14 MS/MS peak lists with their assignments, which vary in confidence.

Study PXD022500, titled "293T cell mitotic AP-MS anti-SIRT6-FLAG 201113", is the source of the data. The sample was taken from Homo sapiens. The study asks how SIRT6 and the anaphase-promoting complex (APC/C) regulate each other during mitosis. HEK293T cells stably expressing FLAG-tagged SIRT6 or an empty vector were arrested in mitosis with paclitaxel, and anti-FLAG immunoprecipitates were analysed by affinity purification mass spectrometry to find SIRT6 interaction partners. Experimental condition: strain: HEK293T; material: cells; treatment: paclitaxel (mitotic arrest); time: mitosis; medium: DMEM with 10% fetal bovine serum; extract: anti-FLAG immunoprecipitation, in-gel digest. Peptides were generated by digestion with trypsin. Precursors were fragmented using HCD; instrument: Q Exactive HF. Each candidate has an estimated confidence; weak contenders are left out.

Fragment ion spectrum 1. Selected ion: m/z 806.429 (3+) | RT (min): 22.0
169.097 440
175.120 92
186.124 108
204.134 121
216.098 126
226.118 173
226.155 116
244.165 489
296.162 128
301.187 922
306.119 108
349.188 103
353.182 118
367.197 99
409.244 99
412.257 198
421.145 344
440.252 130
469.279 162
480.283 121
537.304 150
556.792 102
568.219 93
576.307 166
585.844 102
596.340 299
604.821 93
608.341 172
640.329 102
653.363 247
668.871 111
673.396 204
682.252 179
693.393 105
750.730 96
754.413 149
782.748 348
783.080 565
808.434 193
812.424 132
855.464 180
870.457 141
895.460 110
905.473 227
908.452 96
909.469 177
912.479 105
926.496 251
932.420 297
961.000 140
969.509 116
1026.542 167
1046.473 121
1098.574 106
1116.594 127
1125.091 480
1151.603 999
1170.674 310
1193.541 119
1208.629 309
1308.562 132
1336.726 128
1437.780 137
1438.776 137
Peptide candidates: {"APPTLQAETATK(+57.02)PQATSAPSPAPK": 0.75, "other": 0.25}
Fragment matches: 169.097: b2; 226.118: int(PQ); 226.155: y2-H2O; 244.165: y2; 296.162: int(PPT); 349.188: b4-H2O; 353.182: int(APSP); 367.197: b4; 409.244: int(PPTL); 412.257: y4; 440.252: int(PTLQ); 480.283: b5; 537.304: int(PPTLQ); 576.307: y12(2+); 596.340: y6; 608.341: b6; 640.329: int(PTLQAE); 668.871: y13(2+); 754.413: y8; 782.748: y23(3+); 783.080: y23(3+)+i; 808.434: b8; 855.464: y9; 905.473: y18(2+); 909.469: b9; 926.496: y10; 961.000: y19-NH3(2+); 969.509: y19(2+); 1116.594: y22-NH3(2+); 1125.091: y22(2+); 1151.603: y12; 1336.726: y13; 1437.780: y14; 1438.776: y14+i

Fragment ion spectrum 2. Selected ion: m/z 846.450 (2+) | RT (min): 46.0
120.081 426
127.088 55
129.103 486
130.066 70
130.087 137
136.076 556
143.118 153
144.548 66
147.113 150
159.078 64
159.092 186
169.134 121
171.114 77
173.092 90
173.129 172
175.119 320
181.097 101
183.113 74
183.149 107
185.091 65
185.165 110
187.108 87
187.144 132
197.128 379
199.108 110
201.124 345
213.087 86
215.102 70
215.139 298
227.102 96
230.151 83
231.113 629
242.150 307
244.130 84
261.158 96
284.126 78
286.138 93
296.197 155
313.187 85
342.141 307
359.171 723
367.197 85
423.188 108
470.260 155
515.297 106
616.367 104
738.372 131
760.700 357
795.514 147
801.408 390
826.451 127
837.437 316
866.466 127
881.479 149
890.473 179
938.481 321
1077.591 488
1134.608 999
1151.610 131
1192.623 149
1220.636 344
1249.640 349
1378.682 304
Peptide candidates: {"LTVEDPVTVE(+57.02)YITR": 0.70, "other": 0.30}
Fragment matches: 136.076: Imm-Y; 175.119: y1; 187.144: a2; 197.128: b2-H2O; 215.139: b2; 296.197: b3-H2O; 738.372: y5; 837.437: y6; 938.481: y7; 1134.608: y9; 1249.640: y10; 1378.682: y11

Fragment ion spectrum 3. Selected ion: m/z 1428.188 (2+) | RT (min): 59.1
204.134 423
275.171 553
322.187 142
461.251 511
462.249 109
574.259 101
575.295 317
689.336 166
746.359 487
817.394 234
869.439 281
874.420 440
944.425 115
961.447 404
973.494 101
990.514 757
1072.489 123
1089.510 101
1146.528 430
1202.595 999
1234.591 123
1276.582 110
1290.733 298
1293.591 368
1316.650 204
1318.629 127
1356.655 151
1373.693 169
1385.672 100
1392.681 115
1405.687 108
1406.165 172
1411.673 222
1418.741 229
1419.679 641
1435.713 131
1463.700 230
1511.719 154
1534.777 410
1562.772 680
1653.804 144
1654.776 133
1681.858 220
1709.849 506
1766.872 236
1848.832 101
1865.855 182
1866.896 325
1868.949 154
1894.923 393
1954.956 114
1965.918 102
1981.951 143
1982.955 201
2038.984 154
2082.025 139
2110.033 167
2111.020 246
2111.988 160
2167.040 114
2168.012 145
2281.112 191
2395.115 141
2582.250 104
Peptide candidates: no reliable match

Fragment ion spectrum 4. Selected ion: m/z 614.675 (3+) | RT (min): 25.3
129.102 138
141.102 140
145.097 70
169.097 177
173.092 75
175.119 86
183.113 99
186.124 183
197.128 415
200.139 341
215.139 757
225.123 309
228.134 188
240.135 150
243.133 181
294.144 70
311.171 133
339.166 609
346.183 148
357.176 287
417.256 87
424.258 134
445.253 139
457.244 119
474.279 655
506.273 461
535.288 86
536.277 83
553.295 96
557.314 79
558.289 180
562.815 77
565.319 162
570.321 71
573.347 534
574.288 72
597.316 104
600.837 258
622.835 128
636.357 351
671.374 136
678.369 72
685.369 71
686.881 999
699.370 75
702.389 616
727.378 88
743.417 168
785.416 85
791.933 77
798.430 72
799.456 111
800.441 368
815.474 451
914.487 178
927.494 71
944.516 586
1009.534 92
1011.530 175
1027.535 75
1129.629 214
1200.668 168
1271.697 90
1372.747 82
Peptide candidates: {"ELNITAAK(+57.02)EIEVGGGRK": 0.75, "other": 0.25}
Fragment matches: 129.102: y1-H2O; 145.097: int(TA-CO); 173.092: int(TA); 200.139: int(LN-CO); 215.139: a2; 225.123: b2-H2O; 228.134: int(LN); 243.133: b2; 339.166: b3-H2O; 357.176: b3; 417.256: y4; 457.244: y5-NH3; 474.279: y5; 553.295: b5-H2O; 565.319: y10(2+); 573.347: y6; 600.837: y11(2+); 636.357: y12(2+); 678.369: y13-NH3(2+); 685.369: y7-NH3; 686.881: y13(2+); 702.389: y7; 743.417: y14(2+); 791.933: y15-NH3(2+); 800.441: y15(2+); 815.474: y8; 927.494: y9-NH3; 944.516: y9; 1009.534: b9-H2O; 1027.535: b9; 1129.629: y10; 1200.668: y11; 1271.697: y12; 1372.747: y13

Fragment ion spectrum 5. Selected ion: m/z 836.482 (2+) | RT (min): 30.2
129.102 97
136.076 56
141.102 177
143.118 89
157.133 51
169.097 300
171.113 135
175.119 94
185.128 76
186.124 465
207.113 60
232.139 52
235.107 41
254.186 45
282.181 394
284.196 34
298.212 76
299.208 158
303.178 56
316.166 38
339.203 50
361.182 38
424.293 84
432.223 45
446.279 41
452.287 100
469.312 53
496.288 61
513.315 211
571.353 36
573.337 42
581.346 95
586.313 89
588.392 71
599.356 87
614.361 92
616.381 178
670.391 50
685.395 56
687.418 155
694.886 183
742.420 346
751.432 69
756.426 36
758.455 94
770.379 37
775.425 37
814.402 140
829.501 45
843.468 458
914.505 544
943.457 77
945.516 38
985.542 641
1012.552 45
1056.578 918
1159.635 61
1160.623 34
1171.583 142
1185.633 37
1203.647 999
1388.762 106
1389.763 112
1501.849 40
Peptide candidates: {"AVLK(+57.02)FAAATGATPIAGR": 0.90}
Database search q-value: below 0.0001
Fragment matches: 143.118: a2; 157.133: int(IA-CO); 171.113: b2; 175.119: y1; 185.128: int(IA); 232.139: y2; 282.181: int(PIA); 284.196: b3; 299.208: int(LK(+57.02)); 303.178: y3; 339.203: int(PIAG); 446.279: int(LK(+57.02)F); 452.287: b4-NH3; 469.312: b4; 496.288: y5-NH3; 513.315: y5; 599.356: b5-NH3; 614.361: y6; 616.381: b5; 670.391: b6-NH3; 685.395: y7; 687.418: b6; 694.886: y14(2+); 742.420: y8; 751.432: y15(2+); 758.455: b7; 843.468: y9; 914.505: y10; 985.542: y11; 1056.578: y12; 1185.633: y13-H2O; 1203.647: y13; 1388.762: y14; 1389.763: y14+i; 1501.849: y15

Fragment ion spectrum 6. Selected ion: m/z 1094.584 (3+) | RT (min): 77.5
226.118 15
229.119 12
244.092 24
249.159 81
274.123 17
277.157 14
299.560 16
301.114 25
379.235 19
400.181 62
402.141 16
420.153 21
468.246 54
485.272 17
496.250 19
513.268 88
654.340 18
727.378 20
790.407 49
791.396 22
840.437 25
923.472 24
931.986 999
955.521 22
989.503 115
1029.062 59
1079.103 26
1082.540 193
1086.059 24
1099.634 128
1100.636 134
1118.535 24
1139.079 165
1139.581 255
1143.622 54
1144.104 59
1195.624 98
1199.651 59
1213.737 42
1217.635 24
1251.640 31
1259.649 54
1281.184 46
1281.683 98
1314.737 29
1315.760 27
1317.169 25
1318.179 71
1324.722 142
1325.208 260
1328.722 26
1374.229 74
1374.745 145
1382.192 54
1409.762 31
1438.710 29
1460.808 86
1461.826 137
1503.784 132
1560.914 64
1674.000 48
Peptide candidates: {"IC(+57.02)STAVSYLEVYNEQIRDLLVNSGPLAVR selected as M+2": 0.90}
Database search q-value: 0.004
Fragment matches: 274.123: b2; 1029.062: y18(2+); 1199.651: y21(2+); 1281.184: y22(2+); 1281.683: y22(2+)+i; 1324.722: y23(2+); 1374.229: y24(2+); 1409.762: y25(2+); 1503.784: b27(2+)

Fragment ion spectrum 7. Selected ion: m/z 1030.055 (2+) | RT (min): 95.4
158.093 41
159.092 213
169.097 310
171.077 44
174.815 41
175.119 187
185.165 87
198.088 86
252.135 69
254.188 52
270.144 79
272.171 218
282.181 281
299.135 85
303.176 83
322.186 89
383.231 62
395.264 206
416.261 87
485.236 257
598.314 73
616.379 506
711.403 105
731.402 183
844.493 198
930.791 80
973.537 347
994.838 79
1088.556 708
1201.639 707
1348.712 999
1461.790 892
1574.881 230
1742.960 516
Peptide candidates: {"(+57.02)-ASTPAILFLDEIDSILGAR": 0.60, "other": 0.40}
Fragment matches: 158.093: y1-NH3; 169.097: int(PA); 175.119: y1; 198.088: b2-H2O; 252.135: int(TPA-H2O); 270.144: int(TPA); 282.181: int(PAI); 299.135: b3-H2O; 303.176: y3; 383.231: int(TPAI); 395.264: int(PAIL); 416.261: y4; 485.236: b5; 598.314: b6; 616.379: y6; 711.403: b7; 731.402: y7; 844.493: y8; 973.537: y9; 1088.556: y10; 1201.639: y11; 1348.712: y12; 1461.790: y13; 1574.881: y14; 1742.960: y16

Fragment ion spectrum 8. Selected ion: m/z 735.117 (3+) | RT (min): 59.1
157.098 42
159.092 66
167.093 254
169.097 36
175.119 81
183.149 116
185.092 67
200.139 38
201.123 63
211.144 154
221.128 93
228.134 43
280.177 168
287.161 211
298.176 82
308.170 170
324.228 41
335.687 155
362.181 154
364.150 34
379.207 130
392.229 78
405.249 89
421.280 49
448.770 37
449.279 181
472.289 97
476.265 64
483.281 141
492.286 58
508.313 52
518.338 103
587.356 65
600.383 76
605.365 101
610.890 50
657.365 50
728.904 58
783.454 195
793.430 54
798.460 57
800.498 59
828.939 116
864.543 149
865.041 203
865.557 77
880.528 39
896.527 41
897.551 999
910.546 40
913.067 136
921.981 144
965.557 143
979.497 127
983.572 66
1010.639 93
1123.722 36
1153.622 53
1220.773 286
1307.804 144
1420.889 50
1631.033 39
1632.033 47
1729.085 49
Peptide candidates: {"H(+57.02)LAPPPLLSPLLPSIKPTVR": 0.35, "(+57.02)-HLAPPPLLSPLLPSIKPTVR": 0.35, "other": 0.30}
Fragment matches (top candidate): 157.098: int(SP-CO); 167.093: a1; 169.097: int(AP); 175.119: y1; 183.149: int(PL-CO); 185.092: int(SP); 201.123: int(LS); 211.144: int(PL); 228.134: y4-NH3(2+); 280.177: a2; 287.161: b5(2+); 298.176: int(LSP); 308.170: b2; 324.228: int(PLL); 335.687: b6(2+); 379.207: b3; 392.229: b7(2+); 405.249: int(PPPL); 421.280: int(PPLL); 448.770: b8(2+); 449.279: y8(2+); 472.289: y4; 476.265: b4; 483.281: b9-H2O(2+); 492.286: b9(2+); 508.313: int(PPLLS); 600.383: y5; 605.365: int(PPPLLS); 610.890: y11(2+); 783.454: b7; 800.498: y7; 864.543: y16(2+); 865.041: y16(2+)+i; 880.528: y8-NH3; 896.527: b8; 897.551: y8; 913.067: y17(2+); 965.557: b9-H2O; 983.572: b9; 1010.639: y9; 1123.722: y10; 1220.773: y11; 1307.804: y12; 1420.889: y13; 1631.033: y15; 1632.033: y15+i

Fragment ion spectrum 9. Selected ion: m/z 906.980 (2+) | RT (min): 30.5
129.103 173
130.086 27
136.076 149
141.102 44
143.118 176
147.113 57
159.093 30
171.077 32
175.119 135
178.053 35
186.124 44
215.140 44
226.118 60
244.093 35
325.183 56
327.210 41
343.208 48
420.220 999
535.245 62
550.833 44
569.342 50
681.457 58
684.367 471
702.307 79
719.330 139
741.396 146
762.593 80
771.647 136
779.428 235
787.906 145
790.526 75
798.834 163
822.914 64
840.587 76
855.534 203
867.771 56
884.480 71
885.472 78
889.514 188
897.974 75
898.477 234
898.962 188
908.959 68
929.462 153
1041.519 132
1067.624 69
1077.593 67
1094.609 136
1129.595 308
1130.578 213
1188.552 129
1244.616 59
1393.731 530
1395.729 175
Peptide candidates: not identified

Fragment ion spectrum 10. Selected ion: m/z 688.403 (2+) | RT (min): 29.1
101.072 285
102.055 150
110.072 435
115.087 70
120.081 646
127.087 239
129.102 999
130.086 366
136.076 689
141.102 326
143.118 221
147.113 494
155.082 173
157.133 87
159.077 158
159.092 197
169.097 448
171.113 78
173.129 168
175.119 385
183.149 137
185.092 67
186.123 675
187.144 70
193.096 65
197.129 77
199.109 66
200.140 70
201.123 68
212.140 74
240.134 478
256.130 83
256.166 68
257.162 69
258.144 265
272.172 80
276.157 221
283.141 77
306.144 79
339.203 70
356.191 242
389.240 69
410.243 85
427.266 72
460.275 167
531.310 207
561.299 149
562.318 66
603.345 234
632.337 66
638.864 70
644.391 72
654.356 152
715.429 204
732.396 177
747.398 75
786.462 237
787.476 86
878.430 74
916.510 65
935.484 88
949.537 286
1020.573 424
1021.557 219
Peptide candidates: not identified

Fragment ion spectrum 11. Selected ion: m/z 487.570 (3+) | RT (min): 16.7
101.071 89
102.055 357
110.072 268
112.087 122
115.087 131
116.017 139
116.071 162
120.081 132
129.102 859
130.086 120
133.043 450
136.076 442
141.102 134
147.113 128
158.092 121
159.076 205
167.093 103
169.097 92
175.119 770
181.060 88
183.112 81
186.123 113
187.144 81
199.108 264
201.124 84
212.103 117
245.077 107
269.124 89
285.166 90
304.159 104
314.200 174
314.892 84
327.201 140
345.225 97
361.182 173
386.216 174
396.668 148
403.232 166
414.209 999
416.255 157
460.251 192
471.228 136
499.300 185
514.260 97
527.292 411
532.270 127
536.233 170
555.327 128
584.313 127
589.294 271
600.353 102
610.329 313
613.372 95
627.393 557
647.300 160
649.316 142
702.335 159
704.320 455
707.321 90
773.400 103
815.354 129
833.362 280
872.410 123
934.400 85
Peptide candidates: {"RAGELTEDEVE(+57.02)R": 0.40, "RAGELTEDE(+57.02)VER": 0.20, "RAGELTED(+57.02)EVER": 0.10, "other": 0.30}
Fragment matches (top candidate): 102.055: Imm-E; 112.087: Imm-R-NH3; 158.092: y1-NH3; 175.119: y1; 285.166: b3; 361.182: y2; 386.216: a4; 414.209: b4; 460.251: y3; 499.300: a5; 527.292: b5; 589.294: y4; 610.329: b6-H2O; 704.320: y5; 815.354: y6-H2O; 833.362: y6; 872.410: b8

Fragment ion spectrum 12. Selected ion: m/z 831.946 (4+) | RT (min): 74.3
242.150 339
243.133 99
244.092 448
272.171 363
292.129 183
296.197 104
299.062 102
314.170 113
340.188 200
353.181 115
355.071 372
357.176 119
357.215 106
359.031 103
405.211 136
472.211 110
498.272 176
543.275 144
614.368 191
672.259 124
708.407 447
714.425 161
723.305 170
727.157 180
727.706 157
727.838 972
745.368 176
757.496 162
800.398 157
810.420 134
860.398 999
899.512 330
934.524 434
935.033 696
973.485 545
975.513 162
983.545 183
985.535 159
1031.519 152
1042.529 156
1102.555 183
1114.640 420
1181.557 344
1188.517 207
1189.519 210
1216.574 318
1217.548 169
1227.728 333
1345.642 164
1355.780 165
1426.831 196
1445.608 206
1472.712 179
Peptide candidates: {"KLDGETTDLQDQIAELQAQIDELK(+57.02)LQLAK": 0.30, "other": 0.70}
Fragment matches: 314.170: int(IAE); 340.188: b3-NH3; 357.176: int(DLQ); 357.215: b3; 543.275: b5; 614.368: y10(2+); 745.368: b7; 757.496: y6; 860.398: b8; 934.524: y16(2+); 935.033: y16(2+)+i; 973.485: b9; 1114.640: y9; 1216.574: b11; 1227.728: y10; 1355.780: y11; 1426.831: y12

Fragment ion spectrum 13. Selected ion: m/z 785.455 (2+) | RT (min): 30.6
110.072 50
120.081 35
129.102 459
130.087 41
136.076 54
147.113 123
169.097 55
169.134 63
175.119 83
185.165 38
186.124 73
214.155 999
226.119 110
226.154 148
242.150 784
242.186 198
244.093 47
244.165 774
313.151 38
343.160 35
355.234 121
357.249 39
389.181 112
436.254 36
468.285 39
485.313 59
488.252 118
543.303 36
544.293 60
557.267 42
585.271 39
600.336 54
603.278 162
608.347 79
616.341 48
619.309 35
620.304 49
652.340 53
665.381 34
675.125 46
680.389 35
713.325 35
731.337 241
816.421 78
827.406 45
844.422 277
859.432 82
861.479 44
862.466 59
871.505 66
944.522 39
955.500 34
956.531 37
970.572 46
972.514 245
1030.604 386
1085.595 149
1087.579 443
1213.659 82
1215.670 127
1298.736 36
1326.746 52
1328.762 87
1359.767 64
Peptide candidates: {"(+57.02)-AIIKPQYVDQIPK": 0.65, "other": 0.35}
Fragment matches: 129.102: y1-H2O; 130.087: y1-NH3; 136.076: Imm-Y; 147.113: y1; 214.155: a2; 226.119: int(PQ); 226.154: y2-H2O; 242.150: b2; 242.186: int(IK); 244.093: int(DQ); 244.165: y2; 343.160: int(VDQ); 355.234: b3; 357.249: y3; 389.181: int(PQY); 436.254: b7(2+); 468.285: y4-NH3; 485.313: y4; 488.252: int(PQYV); 543.303: b9(2+); 544.293: y9(2+); 600.336: y5; 603.278: int(PQYVD); 731.337: int(PQYVDQ); 862.466: y7; 871.505: b7; 970.572: b8; 972.514: y8-H2O; 1085.595: b9; 1087.579: y9; 1213.659: b10; 1215.670: y10; 1326.746: b11; 1328.762: y11

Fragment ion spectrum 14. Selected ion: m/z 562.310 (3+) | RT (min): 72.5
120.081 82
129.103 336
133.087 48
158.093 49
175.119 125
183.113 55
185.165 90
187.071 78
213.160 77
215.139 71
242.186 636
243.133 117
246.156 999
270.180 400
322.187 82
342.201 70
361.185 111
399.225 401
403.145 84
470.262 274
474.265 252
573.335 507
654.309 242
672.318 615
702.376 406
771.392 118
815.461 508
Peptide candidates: {"(+57.02)-VIEASDVVLEVLDAR": 0.75, "other": 0.25}
Fragment matches: 129.103: a1; 158.093: y1-NH3; 175.119: y1; 185.165: int(VL-CO); 187.071: int(DA); 213.160: int(VL); 215.139: int(IE-CO); 242.186: a2; 243.133: int(IE); 246.156: y2; 270.180: b2; 342.201: int(VLE); 361.185: y3; 399.225: b3; 403.145: int(EASD); 470.262: b4; 474.265: y4; 573.335: y5; 654.309: b6-H2O; 672.318: b6; 702.376: y6; 771.392: b7; 815.461: y7